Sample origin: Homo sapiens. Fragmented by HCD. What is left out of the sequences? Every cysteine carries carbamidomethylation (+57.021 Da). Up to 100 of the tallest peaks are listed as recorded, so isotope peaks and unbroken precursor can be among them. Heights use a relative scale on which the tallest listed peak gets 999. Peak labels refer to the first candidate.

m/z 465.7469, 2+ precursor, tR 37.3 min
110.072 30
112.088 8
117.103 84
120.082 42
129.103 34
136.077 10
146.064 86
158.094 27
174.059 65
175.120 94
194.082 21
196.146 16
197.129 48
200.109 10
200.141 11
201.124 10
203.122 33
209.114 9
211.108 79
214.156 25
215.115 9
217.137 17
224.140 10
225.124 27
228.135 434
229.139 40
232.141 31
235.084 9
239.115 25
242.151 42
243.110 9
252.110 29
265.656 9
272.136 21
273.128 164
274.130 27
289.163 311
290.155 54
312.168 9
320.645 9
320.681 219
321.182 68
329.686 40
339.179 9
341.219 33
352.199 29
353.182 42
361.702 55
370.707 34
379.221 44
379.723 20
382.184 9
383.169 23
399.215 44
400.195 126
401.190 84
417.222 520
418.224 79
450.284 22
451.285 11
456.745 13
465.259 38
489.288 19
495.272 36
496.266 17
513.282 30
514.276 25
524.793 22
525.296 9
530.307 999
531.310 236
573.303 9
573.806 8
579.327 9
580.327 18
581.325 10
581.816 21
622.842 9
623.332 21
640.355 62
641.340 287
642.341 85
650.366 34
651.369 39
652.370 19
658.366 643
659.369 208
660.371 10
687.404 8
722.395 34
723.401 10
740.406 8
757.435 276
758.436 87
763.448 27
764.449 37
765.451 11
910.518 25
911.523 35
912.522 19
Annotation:
175.120,y1 +R
232.141,y2 +G
289.163,y3 +G
417.222,y4 +Q
209.114,y4^2
530.307,y5 +L
265.656,y5^2
658.366,y6 +Q
329.686,y6^2
757.435,y7 +V
379.221,y7^2
174.059,b1 +[Acetyl]-M
273.128,b2 +V
401.190,b3 +Q
514.276,b4 +L
158.094,y1-NH3
215.115,y2-NH3
272.136,y3-NH3
399.215,y4-H2O
400.195,y4-NH3
513.282,y5-NH3
641.340,y6-NH3
740.406,y7-NH3
370.707,y7-NH3^2
496.266,b4-H2O
146.064,a1
456.745,precursor-H2O^2
200.141,int. VQ-CO
214.156,int. QL-CO
228.135,int. VQ
242.151,int. QL
243.110,int. QGG
341.219,int. VQL
112.088,Imm-R-NH3
229.139,int. VQ+i
274.130,b2+i
379.723,y7^2+i
418.224,y4+i
531.310,y5+i
642.341,y6-NH3+i
659.369,y6+i
660.371,y6+2i
758.436,y7+i
Shortlist:
- [Acetyl]-MVQLQGGR, 99%
Modifications: acetylation on the N-terminus
Elemental formula: C38H67N13O12S
Matched intensity: 76%
Protein match: Inactive C-alpha-formylglycine-generating enzyme 2 (SUMF2, Q8NBJ7)
Observed mass: 929.479 Da